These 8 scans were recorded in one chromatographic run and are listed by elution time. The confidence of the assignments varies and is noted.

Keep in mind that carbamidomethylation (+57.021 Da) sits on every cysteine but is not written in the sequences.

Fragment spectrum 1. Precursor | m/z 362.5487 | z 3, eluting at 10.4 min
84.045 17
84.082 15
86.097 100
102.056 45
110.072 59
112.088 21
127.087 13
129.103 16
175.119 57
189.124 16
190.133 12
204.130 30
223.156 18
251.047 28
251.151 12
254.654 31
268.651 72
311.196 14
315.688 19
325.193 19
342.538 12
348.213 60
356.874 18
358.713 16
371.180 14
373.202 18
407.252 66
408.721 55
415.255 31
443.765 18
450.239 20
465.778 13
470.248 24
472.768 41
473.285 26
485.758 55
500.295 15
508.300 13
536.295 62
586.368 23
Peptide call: (+43.01)-RGNVVVSRR (35%)
What each peak is: 175.119 [y1]; 415.255 [y7²⁺]; 443.765 [y8²⁺]; 371.180 [b3]; 470.248 [b4]; 500.295 [y4-NH3]; 356.874 [prec-NH3³⁺]; 112.088 [imm. R-NH3]

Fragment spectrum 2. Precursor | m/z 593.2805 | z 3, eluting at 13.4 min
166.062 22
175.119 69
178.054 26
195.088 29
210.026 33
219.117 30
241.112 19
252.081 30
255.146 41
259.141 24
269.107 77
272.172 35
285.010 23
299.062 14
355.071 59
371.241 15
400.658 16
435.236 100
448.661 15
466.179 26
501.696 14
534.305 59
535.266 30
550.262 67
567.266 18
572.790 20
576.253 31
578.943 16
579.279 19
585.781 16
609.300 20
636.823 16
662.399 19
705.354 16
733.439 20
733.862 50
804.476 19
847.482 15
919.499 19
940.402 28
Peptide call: unknown

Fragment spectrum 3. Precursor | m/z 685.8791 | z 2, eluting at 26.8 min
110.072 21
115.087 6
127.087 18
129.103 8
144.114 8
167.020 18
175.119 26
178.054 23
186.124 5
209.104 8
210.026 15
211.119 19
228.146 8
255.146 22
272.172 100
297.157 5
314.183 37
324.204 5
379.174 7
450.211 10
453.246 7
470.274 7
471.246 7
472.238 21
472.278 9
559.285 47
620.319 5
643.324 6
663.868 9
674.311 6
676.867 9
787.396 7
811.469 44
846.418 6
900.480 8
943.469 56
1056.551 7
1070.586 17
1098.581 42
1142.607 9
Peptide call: ARLEILDTGEPR with an M+1 precursor (99%)
What each peak is: 175.119 [y1]; 272.172 [y2]; 559.285 [y5]; 674.311 [y6]; 787.396 [y7]; 900.480 [y8]; 1142.607 [y10]; 228.146 [b2]; 470.274 [b4]; 811.469 [b7]; 1098.581 [b10]; 255.146 [y2-NH3]; 211.119 [b2-NH3]; 324.204 [b3-NH3]; 453.246 [b4-NH3]; 1070.586 [a10]; 676.867 [prec-NH3²⁺]; 471.246 [int. EILD]

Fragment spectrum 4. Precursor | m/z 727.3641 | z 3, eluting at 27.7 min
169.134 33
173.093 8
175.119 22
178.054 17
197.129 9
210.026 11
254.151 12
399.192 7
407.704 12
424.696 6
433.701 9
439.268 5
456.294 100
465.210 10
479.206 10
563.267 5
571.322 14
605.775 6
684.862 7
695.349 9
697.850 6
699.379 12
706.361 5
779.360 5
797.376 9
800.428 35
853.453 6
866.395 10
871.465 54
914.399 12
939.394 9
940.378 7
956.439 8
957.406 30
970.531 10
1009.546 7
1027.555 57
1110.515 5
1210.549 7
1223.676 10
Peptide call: K(+43.01)CHLNTCPVGVATQDPALR (70%); (+43.01)-KCHLNTCPVGVATQDPALR (20%)
The fragments leave the site open.
What each peak is under the best match: 175.119 [y1]; 456.294 [y4]; 571.322 [y5]; 699.379 [y6]; 800.428 [y7]; 871.465 [y8]; 970.531 [y9]; 1027.555 [y10]; 1223.676 [y12]; 797.376 [b6]; 399.192 [b6²⁺]; 957.406 [b7]; 479.206 [b7²⁺]; 1210.549 [b10]; 605.775 [b10²⁺]; 439.268 [y4-NH3]; 853.453 [y8-H2O]; 1009.546 [y10-H2O]; 779.360 [b6-H2O]; 939.394 [b7-H2O]; 940.378 [b7-NH3]; 169.134 [int. PV-CO]; 173.093 [int. AT]; 197.129 [int. PV]; 254.151 [int. PVG]

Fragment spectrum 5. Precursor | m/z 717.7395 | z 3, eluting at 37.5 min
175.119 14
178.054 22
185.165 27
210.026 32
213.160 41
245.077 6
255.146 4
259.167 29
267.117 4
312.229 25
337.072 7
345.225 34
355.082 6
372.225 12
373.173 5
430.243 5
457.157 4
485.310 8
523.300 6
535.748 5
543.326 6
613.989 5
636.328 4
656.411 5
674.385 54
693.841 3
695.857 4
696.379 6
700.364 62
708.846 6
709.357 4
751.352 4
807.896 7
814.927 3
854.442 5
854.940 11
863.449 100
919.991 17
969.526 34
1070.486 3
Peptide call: LVVLPGGRGTEQSAEILASPR with an M+1 precursor (90%)
What each peak is: 175.119 [y1]; 430.243 [y4]; 543.326 [y5]; 656.411 [y6]; 814.927 [y16²⁺]; 863.449 [y17²⁺]; 919.991 [y18²⁺]; 969.526 [y19²⁺]; 213.160 [b2]; 312.229 [b3]; 255.146 [y2-NH3]; 854.442 [y17-H2O²⁺]; 854.940 [y17-NH3²⁺]; 185.165 [a2]

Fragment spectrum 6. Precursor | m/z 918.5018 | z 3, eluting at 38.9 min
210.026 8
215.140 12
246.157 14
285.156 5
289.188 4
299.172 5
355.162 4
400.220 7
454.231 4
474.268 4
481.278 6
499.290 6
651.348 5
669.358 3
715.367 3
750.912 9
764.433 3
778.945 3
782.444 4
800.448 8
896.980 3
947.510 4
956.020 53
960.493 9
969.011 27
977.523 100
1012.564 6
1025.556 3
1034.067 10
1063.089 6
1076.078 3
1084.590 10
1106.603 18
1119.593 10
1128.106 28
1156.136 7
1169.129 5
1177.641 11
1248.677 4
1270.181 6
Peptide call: TIGQVSTIPQEVPATSK(+43.01)TRLEVEAR (25%)
What each peak is: 246.157 [y2]; 474.268 [y4]; 750.912 [y13²⁺]; 977.523 [y17²⁺]; 1034.067 [y18²⁺]; 1084.590 [y19²⁺]; 1128.106 [y20²⁺]; 1177.641 [y21²⁺]; 1270.181 [y23²⁺]; 215.140 [b2]; 400.220 [b4]; 499.290 [b5]; 800.448 [b8]; 1025.556 [b10]; 969.011 [y17-NH3²⁺]; 1119.593 [y20-NH3²⁺]; 1169.129 [y21-NH3²⁺]; 481.278 [b5-H2O]; 669.358 [b7-H2O]; 782.444 [b8-H2O]; 285.156 [int. GQV]; 299.172 [int. IGQ]; 355.162 [int. PQE]; 454.231 [int. PQEV]

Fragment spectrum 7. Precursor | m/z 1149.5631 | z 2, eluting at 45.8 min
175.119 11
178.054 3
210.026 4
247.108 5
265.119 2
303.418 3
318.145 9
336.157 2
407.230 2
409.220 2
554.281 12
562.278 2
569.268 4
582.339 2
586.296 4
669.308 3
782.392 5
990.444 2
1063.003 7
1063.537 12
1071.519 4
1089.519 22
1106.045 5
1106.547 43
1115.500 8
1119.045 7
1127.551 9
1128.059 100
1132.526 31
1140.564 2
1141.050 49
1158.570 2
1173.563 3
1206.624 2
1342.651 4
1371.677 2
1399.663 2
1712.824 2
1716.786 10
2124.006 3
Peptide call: (+43.01)-LPATRPTPSALCPFCPGQER (35%)
What each peak is: 175.119 [y1]; 586.296 [y5]; 990.444 [y8]; 1716.786 [y15]; 1071.519 [y19²⁺]; 582.339 [b5]; 1712.824 [b15]; 2124.006 [b19]; 569.268 [y5-NH3]; 1063.003 [y19-NH3²⁺]; 1140.564 [prec-H2O²⁺]; 1141.050 [prec-NH3²⁺]

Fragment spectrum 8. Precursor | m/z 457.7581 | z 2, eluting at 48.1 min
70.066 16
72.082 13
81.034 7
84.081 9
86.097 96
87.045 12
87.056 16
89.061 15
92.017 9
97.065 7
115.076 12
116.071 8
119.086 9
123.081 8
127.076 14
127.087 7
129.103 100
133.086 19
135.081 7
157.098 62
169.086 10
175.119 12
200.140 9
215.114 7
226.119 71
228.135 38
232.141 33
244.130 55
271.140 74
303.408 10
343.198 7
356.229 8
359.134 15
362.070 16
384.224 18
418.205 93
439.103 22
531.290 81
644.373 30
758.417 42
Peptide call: (+43.01)-INLLGEGR (90%)
What each peak is: 175.119 [y1]; 232.141 [y2]; 418.205 [y4]; 531.290 [y5]; 644.373 [y6]; 758.417 [y7]; 157.098 [b1]; 271.140 [b2]; 384.224 [b3]; 215.114 [y2-NH3]; 129.103 [a1]; 356.229 [a3]; 200.140 [int. NL-CO]; 228.135 [int. NL]; 86.097 [imm. L/I]; 87.056 [imm. N]

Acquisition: Sample species: Candidatus Nitrospira inopinata. Protease for the digest: trypsin. For these measurements the instrument was Q Exactive HF and fragmentation was done by HCD.